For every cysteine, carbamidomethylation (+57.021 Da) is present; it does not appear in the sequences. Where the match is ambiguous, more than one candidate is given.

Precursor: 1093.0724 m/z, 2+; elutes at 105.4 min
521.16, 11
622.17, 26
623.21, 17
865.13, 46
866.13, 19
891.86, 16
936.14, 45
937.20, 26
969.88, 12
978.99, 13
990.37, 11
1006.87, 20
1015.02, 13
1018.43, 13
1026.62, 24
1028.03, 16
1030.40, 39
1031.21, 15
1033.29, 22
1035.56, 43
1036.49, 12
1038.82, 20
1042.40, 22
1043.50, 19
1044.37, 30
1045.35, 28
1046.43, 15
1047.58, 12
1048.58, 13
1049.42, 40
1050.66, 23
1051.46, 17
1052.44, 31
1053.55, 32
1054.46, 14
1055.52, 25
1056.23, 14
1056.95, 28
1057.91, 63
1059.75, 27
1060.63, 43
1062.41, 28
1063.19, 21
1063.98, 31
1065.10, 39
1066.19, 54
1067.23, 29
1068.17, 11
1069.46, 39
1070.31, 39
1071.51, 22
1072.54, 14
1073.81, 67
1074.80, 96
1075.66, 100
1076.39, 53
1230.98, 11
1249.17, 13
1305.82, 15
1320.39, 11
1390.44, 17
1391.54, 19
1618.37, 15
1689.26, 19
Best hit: DGGPVAANINNLLAGWTQVFK
Chance of being right: 0.99
Mods: none
Precursor mass error: -1.1 ppm
Matched intensity: 18%
Backbone bonds with an ion: 8 of 20
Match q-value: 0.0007
Observed mass: 2184.130 Da
Fragment ions:
  521.16 y4+
  622.17 y5+
  865.13 y7+
  866.13 y7+ M+1
  936.14 y8+
  937.20 y8+ M+1
  1006.87 y19++
  1035.56 y20++
  1049.42 y9+
  1320.39 b14+
  1390.44 y12+

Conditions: Digest: trypsin. The fragments were produced by CID. Fragment m/z values are accurate only to about 0.5.